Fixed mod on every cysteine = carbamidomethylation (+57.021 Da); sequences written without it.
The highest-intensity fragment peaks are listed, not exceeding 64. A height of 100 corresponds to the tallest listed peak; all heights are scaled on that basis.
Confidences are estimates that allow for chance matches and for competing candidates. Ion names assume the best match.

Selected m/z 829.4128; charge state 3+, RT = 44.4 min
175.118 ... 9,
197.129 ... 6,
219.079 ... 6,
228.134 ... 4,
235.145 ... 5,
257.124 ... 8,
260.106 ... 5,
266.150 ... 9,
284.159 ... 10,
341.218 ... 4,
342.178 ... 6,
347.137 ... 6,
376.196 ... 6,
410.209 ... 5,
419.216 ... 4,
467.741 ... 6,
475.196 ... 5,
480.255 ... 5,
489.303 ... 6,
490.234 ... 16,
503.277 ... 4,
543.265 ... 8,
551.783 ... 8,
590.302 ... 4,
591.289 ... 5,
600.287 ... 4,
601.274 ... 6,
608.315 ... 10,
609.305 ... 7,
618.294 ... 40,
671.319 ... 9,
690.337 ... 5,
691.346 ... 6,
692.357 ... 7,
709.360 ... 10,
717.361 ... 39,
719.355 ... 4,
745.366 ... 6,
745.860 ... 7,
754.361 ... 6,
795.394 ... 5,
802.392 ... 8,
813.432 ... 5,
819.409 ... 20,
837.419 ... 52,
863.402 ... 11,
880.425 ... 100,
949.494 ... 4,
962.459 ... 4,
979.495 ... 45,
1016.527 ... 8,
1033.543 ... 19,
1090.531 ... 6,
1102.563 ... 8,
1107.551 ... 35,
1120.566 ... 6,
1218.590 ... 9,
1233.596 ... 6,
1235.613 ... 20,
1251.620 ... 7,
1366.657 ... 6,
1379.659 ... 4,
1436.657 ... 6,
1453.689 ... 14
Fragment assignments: 175.118 y(1); 376.196 y(3); 490.234 y(4); 618.294 y(5); 717.361 y(6); 880.425 y(7); 979.495 y(8); 1107.551 y(9); 1235.613 y(10); 1366.657 y(11); 1453.689 y(12); 480.255 b(4); 608.315 b(5); 709.360 b(6); 837.419 b(7); 419.216 b(7)^2; 467.741 b(8)^2; 1033.543 b(9); 1120.566 b(10); 1251.620 b(11); 1379.659 b(12); 690.337 b(12)^2; 754.361 b(13)^2; 600.287 y(5)-18; 601.274 y(5)-17; 863.402 y(7)-17; 962.459 y(8)-17; 1090.531 y(9)-17; 1218.590 y(10)-17; 609.305 y(10)-18^2; 1436.657 y(12)-17; 590.302 b(5)-18; 591.289 b(5)-17; 691.346 b(6)-18; 819.409 b(7)-18; 410.209 b(7)-18^2; 1016.527 b(9)-17; 1102.563 b(10)-18; 551.783 b(10)-18^2; 1233.596 b(11)-18; 745.366 b(13)-18^2; 745.860 b(13)-17^2; 795.394 b(14)-17^2; 197.129 internal-PV; 219.079 internal-SM; 228.134 internal-QV; 257.124 internal-QQ; 260.106 internal-MQ; 266.150 internal-PVS-18; 284.159 internal-PVS; 342.178 internal-VQN; 347.137 internal-SMQ; 475.196 internal-SMQQ; 671.319 internal-PVSMQQ
Potential peptides:
* QTHLQTQPVSMQQVYVQNSNR, confident, 99%
PTMs: none
Chemical formula: C104H168N34O35S
Theoretical neutral mass: 2485.2132 Da
Error: +1.4 ppm
Matched intensity: 92%
Backbone bonds with an ion: 16 of 20
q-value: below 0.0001
From protein: Uncharacterized protein (A0A7M6W8J7)
Species: Nasonia vitripennis
Neutral mass: 2485.217 Da

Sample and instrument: Sample organism: Nasonia vitripennis. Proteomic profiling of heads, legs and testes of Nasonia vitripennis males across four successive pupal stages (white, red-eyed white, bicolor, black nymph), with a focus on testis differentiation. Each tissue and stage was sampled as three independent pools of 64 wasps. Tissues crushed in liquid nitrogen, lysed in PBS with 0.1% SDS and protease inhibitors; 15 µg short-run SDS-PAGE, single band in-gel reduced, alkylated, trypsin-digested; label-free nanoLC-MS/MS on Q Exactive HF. Cleaved with trypsin. Note that the instrument was Q Exactive HF.